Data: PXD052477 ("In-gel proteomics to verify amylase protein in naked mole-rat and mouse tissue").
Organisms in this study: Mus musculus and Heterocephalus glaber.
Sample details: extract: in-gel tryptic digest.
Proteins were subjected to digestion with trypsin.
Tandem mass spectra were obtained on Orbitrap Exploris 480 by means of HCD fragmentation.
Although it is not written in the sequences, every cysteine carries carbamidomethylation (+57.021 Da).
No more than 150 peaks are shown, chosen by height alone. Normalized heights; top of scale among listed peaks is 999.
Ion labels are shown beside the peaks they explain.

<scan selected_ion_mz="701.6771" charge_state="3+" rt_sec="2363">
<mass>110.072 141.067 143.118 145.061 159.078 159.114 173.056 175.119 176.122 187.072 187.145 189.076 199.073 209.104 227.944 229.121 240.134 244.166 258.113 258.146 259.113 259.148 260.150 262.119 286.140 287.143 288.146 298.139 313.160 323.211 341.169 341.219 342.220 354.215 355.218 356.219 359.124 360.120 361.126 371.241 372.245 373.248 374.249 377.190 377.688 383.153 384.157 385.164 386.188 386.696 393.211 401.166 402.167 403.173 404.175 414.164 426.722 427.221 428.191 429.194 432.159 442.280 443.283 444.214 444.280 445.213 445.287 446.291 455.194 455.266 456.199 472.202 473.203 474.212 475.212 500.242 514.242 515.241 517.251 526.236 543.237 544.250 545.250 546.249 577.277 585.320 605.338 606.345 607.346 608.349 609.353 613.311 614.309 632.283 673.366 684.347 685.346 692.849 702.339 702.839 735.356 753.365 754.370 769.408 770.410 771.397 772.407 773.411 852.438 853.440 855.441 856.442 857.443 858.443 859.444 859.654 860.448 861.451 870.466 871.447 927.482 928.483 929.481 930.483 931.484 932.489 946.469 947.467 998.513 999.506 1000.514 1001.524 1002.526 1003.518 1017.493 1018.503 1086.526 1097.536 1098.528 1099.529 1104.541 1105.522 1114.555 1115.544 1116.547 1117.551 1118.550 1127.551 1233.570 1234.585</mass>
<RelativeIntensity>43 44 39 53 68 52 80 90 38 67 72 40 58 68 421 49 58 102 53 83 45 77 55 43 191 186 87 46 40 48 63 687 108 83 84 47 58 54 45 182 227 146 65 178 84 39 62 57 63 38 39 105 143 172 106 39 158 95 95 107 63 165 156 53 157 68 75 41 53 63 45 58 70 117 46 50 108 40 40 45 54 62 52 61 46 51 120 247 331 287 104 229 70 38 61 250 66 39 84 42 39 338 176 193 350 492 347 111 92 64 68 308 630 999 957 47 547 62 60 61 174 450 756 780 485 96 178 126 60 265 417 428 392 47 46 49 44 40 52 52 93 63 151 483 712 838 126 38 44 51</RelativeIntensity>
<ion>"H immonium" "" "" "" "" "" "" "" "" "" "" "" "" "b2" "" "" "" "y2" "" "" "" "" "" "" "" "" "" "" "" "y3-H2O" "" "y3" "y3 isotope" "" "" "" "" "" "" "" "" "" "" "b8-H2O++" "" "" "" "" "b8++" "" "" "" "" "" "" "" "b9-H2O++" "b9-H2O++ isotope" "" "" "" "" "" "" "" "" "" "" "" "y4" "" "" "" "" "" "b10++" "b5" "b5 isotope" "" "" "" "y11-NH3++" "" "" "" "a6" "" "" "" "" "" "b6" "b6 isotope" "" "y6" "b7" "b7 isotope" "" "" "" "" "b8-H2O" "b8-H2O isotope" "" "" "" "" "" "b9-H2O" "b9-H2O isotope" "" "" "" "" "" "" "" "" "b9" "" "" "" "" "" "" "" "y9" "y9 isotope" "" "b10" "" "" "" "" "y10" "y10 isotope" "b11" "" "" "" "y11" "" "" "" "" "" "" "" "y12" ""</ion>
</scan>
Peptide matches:
1. HAFTGVASVESASGEAFNPPK [0.99]
Precursor mass error: +1.2 ppm
Backbone bonds with an ion: 13 of 20
Species: Heterocephalus glaber
Residues whose order the peaks leave open: H1-A2, F3-G5, S13-E15, A16-F17, P20-K21